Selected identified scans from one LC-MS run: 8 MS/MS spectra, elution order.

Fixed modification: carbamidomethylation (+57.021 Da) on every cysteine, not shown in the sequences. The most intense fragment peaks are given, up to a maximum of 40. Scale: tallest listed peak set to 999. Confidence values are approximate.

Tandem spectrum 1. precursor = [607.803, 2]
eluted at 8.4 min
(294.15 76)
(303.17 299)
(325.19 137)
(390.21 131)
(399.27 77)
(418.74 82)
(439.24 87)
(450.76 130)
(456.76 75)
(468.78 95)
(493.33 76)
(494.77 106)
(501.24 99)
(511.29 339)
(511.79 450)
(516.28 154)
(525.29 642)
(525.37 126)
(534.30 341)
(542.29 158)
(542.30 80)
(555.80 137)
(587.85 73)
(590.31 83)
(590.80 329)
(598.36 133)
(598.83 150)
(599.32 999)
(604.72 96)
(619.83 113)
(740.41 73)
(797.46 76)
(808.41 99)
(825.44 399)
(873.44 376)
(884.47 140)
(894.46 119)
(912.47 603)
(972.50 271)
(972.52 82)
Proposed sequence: NQVARQQSHF (probable)
PTMs: none; Protein: Poly(rC)-binding protein 1 (PCBP1, Q15365)
Ions assigned: y7+ = 873.44, y8+ = 972.50, b7+ = 825.44, b8+ = 912.47, y9-NH3++ = 542.29, b7-NH3+ = 808.41, b8-H2O+ = 894.46, b9-H2O++ = 516.28, a8+ = 884.47

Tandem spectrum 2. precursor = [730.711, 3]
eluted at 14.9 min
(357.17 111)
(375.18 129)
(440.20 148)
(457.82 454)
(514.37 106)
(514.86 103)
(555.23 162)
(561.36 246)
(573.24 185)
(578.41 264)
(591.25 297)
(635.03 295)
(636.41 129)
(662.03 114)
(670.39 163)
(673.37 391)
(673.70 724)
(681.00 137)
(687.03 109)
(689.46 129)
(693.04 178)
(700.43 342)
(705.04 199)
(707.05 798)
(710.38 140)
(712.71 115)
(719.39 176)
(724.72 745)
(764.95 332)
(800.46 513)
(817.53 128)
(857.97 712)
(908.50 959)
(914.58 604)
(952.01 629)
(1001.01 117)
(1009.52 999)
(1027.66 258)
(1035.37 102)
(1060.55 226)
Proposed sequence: ATDSTDAEEDKIPKKSSVRL (secure)
PTMs: none; Protein: S-arrestin (SAG, P10523)
Ions assigned: y6+ = 689.46, y7+ = 817.53, y8+ = 914.58, y9+ = 1027.66, y12++ = 700.43, y13++ = 764.95, y14++ = 800.46, y15++ = 857.97, y16++ = 908.50, y17++ = 952.01, y18++ = 1009.52, b6+ = 591.25, b10+ = 1035.37, y18-NH3++ = 1001.01, b6-H2O+ = 573.24, prec-H2O+++ = 724.72

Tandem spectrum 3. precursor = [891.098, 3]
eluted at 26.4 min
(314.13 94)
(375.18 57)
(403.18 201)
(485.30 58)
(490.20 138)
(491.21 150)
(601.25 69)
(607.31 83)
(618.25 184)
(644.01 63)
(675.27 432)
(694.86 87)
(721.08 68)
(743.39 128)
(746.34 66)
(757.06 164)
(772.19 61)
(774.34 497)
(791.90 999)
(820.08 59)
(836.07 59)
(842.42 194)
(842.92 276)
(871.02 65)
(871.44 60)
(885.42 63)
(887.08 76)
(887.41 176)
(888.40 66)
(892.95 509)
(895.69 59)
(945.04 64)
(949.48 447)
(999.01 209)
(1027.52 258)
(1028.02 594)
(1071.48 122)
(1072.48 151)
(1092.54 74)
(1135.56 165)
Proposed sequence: [Acetyl]-SSDASQGVITTPPPPSMPHKERYF (probable)
PTMs: acetylation on the N-terminus; Protein: Gamma-adducin (ADD3, Q9UEY8)
Ions assigned: y11++ = 694.86, y12++ = 743.39, y13++ = 791.90, y14++ = 842.42, y15++ = 892.95, y16++ = 949.48, y17++ = 999.01, y18++ = 1027.52, b6+ = 618.25, b7+ = 675.27, b8+ = 774.34, b9+ = 887.41, b11-H2O+ = 1071.48, b11-NH3+ = 1072.48, a8+ = 746.34, prec-NH3+++ = 885.42, y14++ isotope = 842.92, b9+ isotope = 888.40, y18++ isotope = 1028.02

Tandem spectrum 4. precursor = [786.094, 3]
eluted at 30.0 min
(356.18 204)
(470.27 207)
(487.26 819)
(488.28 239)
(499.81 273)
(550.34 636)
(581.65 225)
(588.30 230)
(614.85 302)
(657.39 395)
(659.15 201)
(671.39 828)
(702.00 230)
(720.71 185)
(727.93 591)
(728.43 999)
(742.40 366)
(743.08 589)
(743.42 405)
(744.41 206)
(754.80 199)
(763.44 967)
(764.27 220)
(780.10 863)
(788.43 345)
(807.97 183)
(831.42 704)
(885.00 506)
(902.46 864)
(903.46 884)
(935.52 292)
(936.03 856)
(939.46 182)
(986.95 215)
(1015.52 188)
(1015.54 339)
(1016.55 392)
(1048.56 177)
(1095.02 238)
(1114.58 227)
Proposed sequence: KGAGTNEKVLTEIIASRTPEEL (probable)
PTMs: none; Protein: Annexin A5 (ANXA5, P08758)
Ions assigned: y5+ = 588.30, y6+ = 744.41, y7+ = 831.42, y8+ = 902.46, y9+ = 1015.54, y21++ = 1114.58, b12++ = 614.85, b13++ = 671.39, b14++ = 727.93, b15++ = 763.44, b17++ = 885.00, b18++ = 935.52, b20++ = 1048.56, prec-H2O+++ = 780.10, b14++ isotope = 728.43, y8+ isotope = 903.46, y9+ isotope = 1016.55

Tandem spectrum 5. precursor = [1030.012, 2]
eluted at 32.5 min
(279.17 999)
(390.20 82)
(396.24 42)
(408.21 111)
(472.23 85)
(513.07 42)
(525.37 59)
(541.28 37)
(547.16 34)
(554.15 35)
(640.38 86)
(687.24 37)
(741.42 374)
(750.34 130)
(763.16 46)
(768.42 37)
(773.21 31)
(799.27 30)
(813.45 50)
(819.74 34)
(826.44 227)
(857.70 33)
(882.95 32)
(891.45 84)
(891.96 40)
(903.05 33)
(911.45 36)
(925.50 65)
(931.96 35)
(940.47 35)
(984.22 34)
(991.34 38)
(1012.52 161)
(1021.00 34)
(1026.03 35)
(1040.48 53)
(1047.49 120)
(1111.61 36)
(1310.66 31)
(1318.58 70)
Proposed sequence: ILVQADTPSSPSIDQVEPY (probable)
PTMs: none; Protein: Neural cell adhesion molecule 1 (NCAM1, P13591)
Ions assigned: y6+ = 750.34, y9+ = 1047.49, y12+ = 1318.58, b6+ = 640.38, b7+ = 741.42, b9+ = 925.50, b10+ = 1012.52, prec-H2O++ = 1021.00

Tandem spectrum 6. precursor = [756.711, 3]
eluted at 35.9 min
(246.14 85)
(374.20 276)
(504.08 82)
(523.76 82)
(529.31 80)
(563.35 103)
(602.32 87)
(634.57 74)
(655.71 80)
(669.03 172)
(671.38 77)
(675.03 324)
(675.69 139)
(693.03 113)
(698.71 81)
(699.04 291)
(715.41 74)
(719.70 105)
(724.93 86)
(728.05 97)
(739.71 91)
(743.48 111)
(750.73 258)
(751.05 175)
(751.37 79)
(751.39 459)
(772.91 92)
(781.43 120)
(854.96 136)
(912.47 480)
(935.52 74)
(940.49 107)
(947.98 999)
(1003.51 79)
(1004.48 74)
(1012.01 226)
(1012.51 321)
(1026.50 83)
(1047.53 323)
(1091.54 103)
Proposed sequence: SSAQADFNQLAELDRQIKSF (probable)
PTMs: none; Protein: Spectrin alpha chain, non-erythrocytic 1 (SPTAN1, Q13813)
Ions assigned: y13++ = 781.43, y14++ = 854.96, y15++ = 912.47, y16++ = 947.98, y17++ = 1012.01, y18++ = 1047.53, y12-H2O++ = 715.41, y13-NH3++ = 772.91, y17-NH3++ = 1003.51, prec-H2O+++ = 750.73, prec-NH3+++ = 751.05, prec-NH3+++ isotope = 751.37, prec-NH3+++ isotope = 751.39, y17++ isotope = 1012.51

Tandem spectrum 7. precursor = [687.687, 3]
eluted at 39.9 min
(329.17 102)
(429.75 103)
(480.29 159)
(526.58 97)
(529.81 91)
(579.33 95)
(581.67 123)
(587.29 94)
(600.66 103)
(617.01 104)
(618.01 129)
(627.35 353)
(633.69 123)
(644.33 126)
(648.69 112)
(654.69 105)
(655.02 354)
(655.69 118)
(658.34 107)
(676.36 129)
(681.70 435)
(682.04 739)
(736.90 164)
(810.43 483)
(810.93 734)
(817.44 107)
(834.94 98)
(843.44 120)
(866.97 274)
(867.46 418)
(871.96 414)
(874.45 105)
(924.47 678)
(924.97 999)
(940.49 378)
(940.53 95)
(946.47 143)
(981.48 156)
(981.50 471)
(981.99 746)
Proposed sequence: VNDIFERIAGEASRLAHY (secure)
PTMs: none
Ions assigned: y7+ = 817.44, y8+ = 946.47, y13++ = 736.90, y14++ = 810.43, y15++ = 866.97, y16++ = 924.47, y17++ = 981.50, b7+ = 874.45, b12++ = 658.34, b16++ = 871.96, b17++ = 940.49, prec-H2O+++ = 681.70, prec-NH3+++ = 682.04, y14++ isotope = 810.93, y15++ isotope = 867.46, y16++ isotope = 924.97, y17++ isotope = 981.99

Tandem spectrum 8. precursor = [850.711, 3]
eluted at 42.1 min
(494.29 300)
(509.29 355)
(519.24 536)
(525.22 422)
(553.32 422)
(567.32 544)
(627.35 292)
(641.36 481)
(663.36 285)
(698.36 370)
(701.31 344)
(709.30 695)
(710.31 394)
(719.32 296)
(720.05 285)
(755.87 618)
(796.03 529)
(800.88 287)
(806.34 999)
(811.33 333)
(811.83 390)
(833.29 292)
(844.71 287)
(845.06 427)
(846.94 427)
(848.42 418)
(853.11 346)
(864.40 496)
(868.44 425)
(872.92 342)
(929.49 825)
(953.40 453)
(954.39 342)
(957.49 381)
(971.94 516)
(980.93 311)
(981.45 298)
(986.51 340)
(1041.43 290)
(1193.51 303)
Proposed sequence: ISDKDASIVGFFDDSFSEAHSEF (probable)
PTMs: none; Protein: Protein disulfide-isomerase A3 (PDIA3, P30101)
Ions assigned: y6+ = 719.32, y7+ = 806.34, y8+ = 953.40, y12++ = 709.30, y14++ = 811.33, b9+ = 929.49, b10+ = 986.51, b11++ = 567.32, b13++ = 698.36, b14++ = 755.87, b16++ = 872.92, b18++ = 980.93, y6-H2O+ = 701.31, b16-NH3++ = 864.40, b18-H2O++ = 971.94, prec-H2O+++ = 844.71, prec-NH3+++ = 845.06, y14++ isotope = 811.83, y8+ isotope = 954.39

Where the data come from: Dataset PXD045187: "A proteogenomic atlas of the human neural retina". organism=Homo sapiens. Proteogenomic atlas of the healthy human neural retina, combining long-read RNA sequencing, whole-genome sequencing and shotgun proteomics to find novel transcript and protein isoforms. Neural retina from three donors without visual impairment was digested with several proteases to maximise coverage and searched against a custom database of predicted novel open reading frames. Retina homogenised, reduced/alkylated, in-solution digestion with trypsin, chymotrypsin or LysC+AspN; Evosep One C18 (30 samples/day), timsTOF Pro 2, positive mode dda-PASEF. The sample: material: neural retina; clinical group: healthy (no visual impairment). Protein digestion was performed with chymotrypsin. The experiment used timsTOF Pro 2 as its mass spectrometer.